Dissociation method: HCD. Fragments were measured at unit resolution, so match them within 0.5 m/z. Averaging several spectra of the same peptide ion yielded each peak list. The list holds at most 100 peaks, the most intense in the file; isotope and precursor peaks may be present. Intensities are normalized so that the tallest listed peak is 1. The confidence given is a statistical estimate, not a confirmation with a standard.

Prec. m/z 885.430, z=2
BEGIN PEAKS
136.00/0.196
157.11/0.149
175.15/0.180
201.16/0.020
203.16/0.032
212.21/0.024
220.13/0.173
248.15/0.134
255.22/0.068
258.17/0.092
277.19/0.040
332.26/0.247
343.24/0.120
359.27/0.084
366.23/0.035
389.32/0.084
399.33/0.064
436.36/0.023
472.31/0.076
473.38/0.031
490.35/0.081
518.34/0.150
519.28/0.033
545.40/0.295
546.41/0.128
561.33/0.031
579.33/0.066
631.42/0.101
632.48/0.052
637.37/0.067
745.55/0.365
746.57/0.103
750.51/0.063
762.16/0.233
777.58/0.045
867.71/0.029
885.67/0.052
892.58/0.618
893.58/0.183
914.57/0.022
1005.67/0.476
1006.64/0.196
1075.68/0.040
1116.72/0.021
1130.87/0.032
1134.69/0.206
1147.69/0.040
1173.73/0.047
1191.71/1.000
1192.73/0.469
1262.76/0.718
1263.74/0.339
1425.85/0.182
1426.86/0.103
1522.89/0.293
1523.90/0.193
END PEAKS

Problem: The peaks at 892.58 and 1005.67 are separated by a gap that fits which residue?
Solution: With a residue mass of 113.08, leucine or isoleucine (L/I) matches the gap of 113.09.

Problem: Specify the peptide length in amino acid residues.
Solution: The peptide is 16 residues long.

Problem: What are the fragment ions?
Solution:
136.00 imm Y
157.11 y1-18
175.15 y1
220.13 a2
248.15 b2
255.22 y2-17
343.24 y3
490.35 b4-18
545.40 y5
546.41 y5 isotope
561.33 b5-18
579.33 b5
745.55 y7
746.57 y7 isotope
762.16 y14^2
892.58 y8
893.58 y8 isotope
1005.67 y9
1006.64 y9 isotope
1116.72 y10-18
1134.69 y10
1173.73 y11-18
1191.71 y11
1192.73 y11 isotope
1262.76 y12
1263.74 y12 isotope
1425.85 y13
1426.86 y13 isotope
1522.89 y14
1523.90 y14 isotope

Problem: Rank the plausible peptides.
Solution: C[Carbamidomethyl]SPYAGELFTVTTAPR [99%]

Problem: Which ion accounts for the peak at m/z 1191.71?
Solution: m/z 1191.71 represents y11, namely the last 11 residues (GELFTVTTAPR), charge 1+.

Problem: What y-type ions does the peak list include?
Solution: y1, y3, y5, y7, y8, y9, y10, y11, y12, y13 and y14.